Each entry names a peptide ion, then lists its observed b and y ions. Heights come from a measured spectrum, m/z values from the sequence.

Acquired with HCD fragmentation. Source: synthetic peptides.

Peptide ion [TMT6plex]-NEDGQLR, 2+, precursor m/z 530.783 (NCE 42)
  175.119 / 100.0 "y1"
  288.203 / 6.0 "y2"
  344.213 / 13.0 "b1"
  359.180 / 3.0 "y6++"
  416.262 / 3.0 "y3"
  473.283 / 56.0 "y4"
  588.283 / 36.0 "b3"
  645.304 / 23.0 "b4"
  717.353 / 3.0 "y6"
  773.363 / 20.0 "b5"

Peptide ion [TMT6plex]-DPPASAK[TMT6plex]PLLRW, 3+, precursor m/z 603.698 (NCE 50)
  205.097 / 2.0 "y1"
  342.713 / 5.0 "y5++"
  345.197 / 100.0 "b1"
  361.198 / 4.0 "y2"
  442.250 / 18.0 "b2"
  474.282 / 2.0 "y3"
  563.337 / 8.0 "b7++"
  587.366 / 4.0 "y4"
  610.340 / 4.0 "b4"
  668.405 / 1.0 "b9++"
  684.419 / 19.0 "y5"
  697.372 / 3.0 "b5"
  732.948 / 2.0 "y11++"
  768.409 / 1.0 "b6"
  1367.836 / 1.0 "y10"

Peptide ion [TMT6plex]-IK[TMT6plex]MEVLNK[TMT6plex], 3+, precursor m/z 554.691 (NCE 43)
  343.254 / 31.0 "b1"
  350.760 / 29.0 "b2++"
  376.276 / 35.0 "y1"
  416.280 / 17.0 "b3++"
  480.801 / 100.0 "b4++"
  490.319 / 41.0 "y2"
  530.335 / 28.0 "b5++"
  586.878 / 11.0 "b6++"
  603.403 / 32.0 "y3"
  643.899 / 7.0 "b7++"
  660.410 / 15.0 "y7++"
  700.512 / 5.0 "b2"
  702.471 / 15.0 "y4"
  831.514 / 9.0 "y5"
  960.595 / 12.0 "b4"
  962.554 / 10.0 "y6"
  1059.664 / 6.0 "b5"
  1172.748 / 2.0 "b6"
  1286.791 / 1.0 "b7"

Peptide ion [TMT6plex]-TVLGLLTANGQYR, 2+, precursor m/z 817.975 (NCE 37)
  175.119 / 50.0 "y1"
  331.218 / 100.0 "b1"
  338.182 / 9.0 "y2"
  430.286 / 88.0 "b2"
  466.241 / 4.0 "y3"
  523.262 / 15.0 "y4"
  543.370 / 52.0 "b3"
  600.392 / 64.0 "b4"
  637.305 / 10.0 "y5"
  708.342 / 19.0 "y6"
  713.476 / 67.0 "b5"
  809.390 / 24.0 "y7"
  826.560 / 45.0 "b6"
  922.474 / 36.0 "y8"
  927.608 / 22.0 "b7"
  998.645 / 7.0 "b8"
  1035.558 / 17.0 "y9"
  1092.580 / 82.0 "y10"
  1112.688 / 9.0 "b9"
  1169.709 / 6.0 "b10"
  1205.664 / 66.0 "y11"
  1297.768 / 7.0 "b11"
  1304.732 / 43.0 "y12"

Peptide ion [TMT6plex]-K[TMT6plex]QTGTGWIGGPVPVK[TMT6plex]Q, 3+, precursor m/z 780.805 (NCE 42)
  147.076 / 6.0 "y1"
  294.218 / 4.0 "b1++"
  350.731 / 9.0 "y4++"
  358.247 / 5.0 "b2++"
  408.771 / 7.0 "b3++"
  437.282 / 12.0 "b4++"
  487.805 / 27.0 "b5++"
  504.334 / 53.0 "y2"
  516.316 / 72.0 "b6++"
  603.403 / 13.0 "y3"
  609.356 / 36.0 "b7++"
  665.898 / 9.0 "b8++"
  694.409 / 12.0 "b9++"
  700.456 / 100.0 "y4"
  715.487 / 7.0 "b2"
  722.919 / 14.0 "b10++"
  799.524 / 4.0 "y5"
  816.534 / 3.0 "b3"
  873.556 / 4.0 "b4"
  877.494 / 1.0 "y15++"
  896.577 / 4.0 "y6"
  953.598 / 2.0 "y7"
  974.604 / 4.0 "b5"
  1010.620 / 8.0 "y8"
  1031.625 / 17.0 "b6"
  1123.704 / 2.0 "y9"
  1217.704 / 6.0 "b7"
  1330.788 / 2.0 "b8"
  1387.810 / 2.0 "b9"
  1444.831 / 2.0 "b10"

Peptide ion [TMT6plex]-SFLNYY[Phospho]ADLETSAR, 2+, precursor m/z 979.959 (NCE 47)
  175.119 / 76.0 "y1"
  246.156 / 20.0 "y2"
  317.202 / 100.0 "b1"
  333.188 / 14.0 "y3"
  434.236 / 34.0 "y4"
  464.271 / 72.0 "b2"
  563.278 / 5.0 "y5"
  577.355 / 34.0 "b3"
  676.362 / 49.0 "y6"
  691.398 / 45.0 "b4"
  854.461 / 20.0 "b5"
  862.427 / 6.0 "y8"

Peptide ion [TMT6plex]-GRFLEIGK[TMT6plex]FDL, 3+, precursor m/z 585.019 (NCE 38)
  132.102 / 10.5 "y1"
  222.150 / 36.9 "b2++"
  247.129 / 15.8 "y2"
  295.684 / 10.5 "b3++"
  352.226 / 10.5 "b4++"
  416.748 / 100.0 "b5++"
  473.290 / 10.5 "b6++"
  501.800 / 10.5 "b7++"
  680.429 / 5.3 "b8++"
  733.932 / 47.4 "y10++"
  751.455 / 10.5 "y4"
  808.477 / 73.7 "y5"
  832.488 / 15.8 "b5"
  921.561 / 36.9 "y6"
  1002.593 / 5.3 "b7"
  1050.603 / 10.5 "y7"
  1163.687 / 5.3 "y8"

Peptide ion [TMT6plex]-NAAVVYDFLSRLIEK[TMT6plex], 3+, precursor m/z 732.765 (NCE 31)
  344.213 / 8.0 "b1"
  376.276 / 13.0 "y1"
  415.250 / 6.0 "b2"
  486.287 / 7.0 "b3"
  505.318 / 9.0 "y2"
  544.355 / 1.0 "y7++"
  585.356 / 10.0 "b4"
  617.890 / 100.0 "y8++"
  618.402 / 58.0 "y3"
  675.403 / 3.0 "y9++"
  684.424 / 10.0 "b5"
  731.486 / 10.0 "y4"
  756.935 / 4.0 "y10++"
  789.946 / 2.0 "b12++"
  806.469 / 9.0 "y11++"
  846.488 / 3.0 "b13++"
  847.488 / 4.0 "b6"
  856.003 / 8.0 "y12++"
  891.522 / 10.0 "y13++"
  911.009 / 12.0 "b14++"
  927.040 / 10.0 "y14++"
  962.514 / 45.0 "b7"
  1109.583 / 4.0 "b8"
  1222.667 / 2.0 "b9"

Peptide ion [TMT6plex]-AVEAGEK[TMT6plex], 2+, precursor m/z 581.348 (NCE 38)
  301.207 / 100.0 "b1"
  376.276 / 97.0 "y1"
  400.276 / 62.0 "b2"
  505.318 / 26.0 "y2"
  529.318 / 72.0 "b3"
  562.340 / 55.0 "y3"
  600.355 / 34.0 "b4"
  633.377 / 77.0 "y4"
  762.419 / 68.0 "y5"
  786.419 / 42.0 "b6"
  861.488 / 77.0 "y6"

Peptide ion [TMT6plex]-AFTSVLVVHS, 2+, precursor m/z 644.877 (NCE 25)
  243.109 / 100.0 "y2"
  301.207 / 3.0 "b1"
  342.177 / 33.0 "y3"
  441.246 / 7.0 "y4"
  448.276 / 2.0 "b2"
  549.323 / 2.0 "b3"
  554.330 / 3.0 "y5"
  592.355 / 98.0 "b9++"
  735.424 / 19.0 "b5"
  848.508 / 31.0 "b6"
  947.576 / 47.0 "b7"
  988.546 / 1.0 "y9"
  1046.645 / 65.0 "b8"

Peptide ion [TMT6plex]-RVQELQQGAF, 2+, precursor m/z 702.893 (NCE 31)
  166.086 / 26.0 "y1"
  237.123 / 8.0 "y2"
  386.271 / 6.0 "b1"
  422.203 / 6.0 "y4"
  428.266 / 11.0 "b5++"
  485.340 / 3.0 "b2"
  492.295 / 34.0 "b6++"
  556.325 / 50.0 "b7++"
  584.835 / 100.0 "b8++"
  613.398 / 6.0 "b3"
  620.354 / 66.0 "b9++"
  742.441 / 19.0 "b4"
  855.525 / 22.0 "b5"
  983.584 / 37.0 "b6"
  1111.642 / 11.0 "b7"
  1168.664 / 10.0 "b8"
  1239.701 / 4.0 "b9"

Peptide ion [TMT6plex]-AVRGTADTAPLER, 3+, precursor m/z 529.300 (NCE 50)
  175.119 / 100.0 "y1"
  257.653 / 4.0 "y4++"
  278.692 / 7.0 "b3++"
  301.207 / 42.0 "b1"
  304.162 / 10.0 "y2"
  307.203 / 1.0 "b4++"
  357.727 / 3.0 "b5++"
  393.245 / 6.0 "b6++"
  400.276 / 27.0 "b2"
  417.246 / 12.0 "y3"
  450.759 / 99.0 "b7++"
  501.283 / 25.0 "b8++"
  514.298 / 32.0 "y4"
  536.801 / 10.0 "b9++"
  556.377 / 1.0 "b3"
  585.336 / 13.0 "y5"
  686.383 / 25.0 "y6"
  714.446 / 1.0 "b5"
  785.483 / 1.0 "b6"
  801.410 / 6.0 "y7"
  872.447 / 6.0 "y8"
  900.510 / 19.0 "b7"
  1001.558 / 5.0 "b8"
  1030.516 / 6.0 "y10"
  1072.595 / 3.0 "b9"